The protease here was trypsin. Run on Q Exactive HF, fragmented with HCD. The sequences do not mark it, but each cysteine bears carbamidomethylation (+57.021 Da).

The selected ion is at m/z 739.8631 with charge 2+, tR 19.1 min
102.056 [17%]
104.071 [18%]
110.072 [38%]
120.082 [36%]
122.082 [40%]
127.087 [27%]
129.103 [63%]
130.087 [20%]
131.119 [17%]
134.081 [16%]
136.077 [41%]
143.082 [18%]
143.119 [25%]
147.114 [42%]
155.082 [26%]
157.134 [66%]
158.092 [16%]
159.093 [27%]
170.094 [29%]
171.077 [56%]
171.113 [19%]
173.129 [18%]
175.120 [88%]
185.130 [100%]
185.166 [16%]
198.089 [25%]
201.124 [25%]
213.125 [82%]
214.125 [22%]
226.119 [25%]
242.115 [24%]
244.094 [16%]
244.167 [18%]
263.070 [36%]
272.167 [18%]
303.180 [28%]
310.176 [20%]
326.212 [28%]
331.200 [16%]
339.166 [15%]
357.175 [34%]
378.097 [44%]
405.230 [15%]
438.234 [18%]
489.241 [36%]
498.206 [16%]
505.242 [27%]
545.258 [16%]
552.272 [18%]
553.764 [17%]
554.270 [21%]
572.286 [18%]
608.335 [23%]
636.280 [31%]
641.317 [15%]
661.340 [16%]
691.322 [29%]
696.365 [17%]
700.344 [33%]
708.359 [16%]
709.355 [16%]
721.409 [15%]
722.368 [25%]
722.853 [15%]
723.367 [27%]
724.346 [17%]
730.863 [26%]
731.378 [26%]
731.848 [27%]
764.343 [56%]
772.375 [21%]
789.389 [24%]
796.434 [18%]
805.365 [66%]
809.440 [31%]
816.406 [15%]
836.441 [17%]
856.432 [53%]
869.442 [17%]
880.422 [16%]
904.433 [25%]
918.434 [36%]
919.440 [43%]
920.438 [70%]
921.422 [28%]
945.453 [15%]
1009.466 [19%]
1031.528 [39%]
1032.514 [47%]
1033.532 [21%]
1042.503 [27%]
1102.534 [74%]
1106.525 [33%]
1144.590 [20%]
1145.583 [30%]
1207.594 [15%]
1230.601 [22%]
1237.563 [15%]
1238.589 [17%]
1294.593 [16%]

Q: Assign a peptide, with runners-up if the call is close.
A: ALSTWK[Formyl]QM[Oxidation]GEQR
Certainty: good

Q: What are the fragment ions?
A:
m/z 175.120: y1
m/z 303.180: y2
m/z 489.241: y4
m/z 636.280: y5
m/z 764.343: y6
m/z 920.438: y7
m/z 1106.525: y8
m/z 553.764: y8++
m/z 1294.593: y10
m/z 185.130: b2
m/z 272.167: b3
m/z 158.092: y1-NH3
m/z 572.286: y5-CH4SO
m/z 700.344: y6-CH4SO
m/z 856.432: y7-CH4SO
m/z 1230.601: y10-CH4SO
m/z 157.134: a2
m/z 244.167: a3
m/z 730.863: p-H2O++
m/z 102.056: imm. E
m/z 159.093: imm. W
m/z 554.270: y8++ isotope

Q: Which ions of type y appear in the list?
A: y1, y2, y4, y5, y6, y7, y8 and y10.